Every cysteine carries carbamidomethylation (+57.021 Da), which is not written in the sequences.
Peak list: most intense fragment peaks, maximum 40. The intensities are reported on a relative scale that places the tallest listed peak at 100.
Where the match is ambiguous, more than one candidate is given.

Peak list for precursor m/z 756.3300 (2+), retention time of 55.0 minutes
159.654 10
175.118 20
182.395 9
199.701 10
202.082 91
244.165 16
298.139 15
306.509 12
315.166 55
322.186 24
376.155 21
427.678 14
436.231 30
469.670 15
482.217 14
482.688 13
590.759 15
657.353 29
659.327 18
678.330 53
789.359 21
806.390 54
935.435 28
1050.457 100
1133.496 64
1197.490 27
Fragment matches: y1 +R = 175.118, y2 +F = 322.186, y3 +N = 436.231, y5 +NQ = 678.330, y6 +Q = 806.390, y7 +E = 935.435, y8 +D = 1050.457, y9 +M(ox) = 1197.490, b2 +SN = 202.082, b3 +L = 315.166, y6-NH3 = 789.359, y9-CH4SO = 1133.496, b3-NH3 = 298.139, int LM(ox)D = 376.155
Assignment: SNLM(ox)DEQNQNFR
Match probability: 99%
Also possible: -
Formula: C60H94N20O24S; Calculated monoisotopic mass: 1510.6471 Da; Precursor error: -1.1 ppm; Backbone bonds with an ion: 9 of 11; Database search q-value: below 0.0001; Observed mass: 1510.645 Da; Order not shown by the fragments: S1-N2, N8-Q9

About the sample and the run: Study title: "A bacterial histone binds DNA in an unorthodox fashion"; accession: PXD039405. Conditions of this sample: organism: Bdellovibrio bacteriovorus; material: cells; extract: whole cell extract; method: Q Exactive, HCD, 120 min gradient. The proteins were cleaved with trypsin. Dissociation method: HCD.